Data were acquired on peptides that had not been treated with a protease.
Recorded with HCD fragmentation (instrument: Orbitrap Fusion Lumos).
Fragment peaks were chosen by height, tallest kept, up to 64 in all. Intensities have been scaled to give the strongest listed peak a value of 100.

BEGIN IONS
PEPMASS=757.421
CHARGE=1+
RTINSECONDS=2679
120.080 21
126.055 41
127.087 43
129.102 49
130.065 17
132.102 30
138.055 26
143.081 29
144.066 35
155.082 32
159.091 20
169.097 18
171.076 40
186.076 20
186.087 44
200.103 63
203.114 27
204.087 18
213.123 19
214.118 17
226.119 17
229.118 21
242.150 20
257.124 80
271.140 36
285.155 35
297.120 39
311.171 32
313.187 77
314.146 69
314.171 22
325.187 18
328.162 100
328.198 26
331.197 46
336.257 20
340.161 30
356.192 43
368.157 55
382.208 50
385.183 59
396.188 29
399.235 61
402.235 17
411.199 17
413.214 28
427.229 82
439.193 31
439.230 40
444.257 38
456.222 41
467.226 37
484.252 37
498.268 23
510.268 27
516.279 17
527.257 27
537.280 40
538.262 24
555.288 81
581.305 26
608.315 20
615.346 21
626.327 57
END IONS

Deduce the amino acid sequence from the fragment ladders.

With m/z 757.421 and charge 1+, the precursor has a neutral mass of 756.414 Da.

y series, reading in from the C-terminus, initial value water plus a proton (19.018):
y1 132.102: +113.084 = L/I
y3 331.197: +199.095 = possibly A + Q
y4 402.235: +71.038 = A
y? 516.279: +114.044 = tentatively N, or G + G
y? 615.346: +99.067 = V
MH+ exceeds the last y ion by 142.08, corresponding to tentatively A + A

We read the b series from the N-terminus, starting from a proton (1.007):
b2 143.081: +142.074 = tentatively A + A
b3 242.150: +99.069 = V
b? 356.192: +114.042 = tentatively N, or G + G
b? 427.229: +71.037 = A
b? 555.288: +128.059 = Q
b? 626.327: +71.039 = A
Spacing between the final b ion and MH+ minus water: 113.08 = L/I

Putting the steps together: (142.074 Da)V(114.042 Da)AQAL. This is not a full sequence. I and L are not distinguished.

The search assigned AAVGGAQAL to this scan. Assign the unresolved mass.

- AA: calculated 142.074, observed 142.074
- GG: calculated 114.043, observed 114.042
Total: 756.413 Da calculated, 756.414 Da from the precursor.

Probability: 99%
Ion assignments: 132.102: y1 | 143.081: b2 | 186.087: int. GGA | 214.118: int. VGG | 242.150: b3 | 257.124: int. GAQ | 271.140: int. AQA | 285.155: int. AVGG | 313.187: y3-H2O | 314.146: int. GGAQ | 328.162: int. GAQA | 328.198: a5 | 331.197: y3 | 356.192: b5 | 399.235: a6 | 402.235: y4 | 427.229: b6 | 516.279: y6 | 537.280: b7-H2O | 538.262: b7-NH3 | 555.288: b7 | 608.315: b8-H2O | 615.346: y7 | 626.327: b8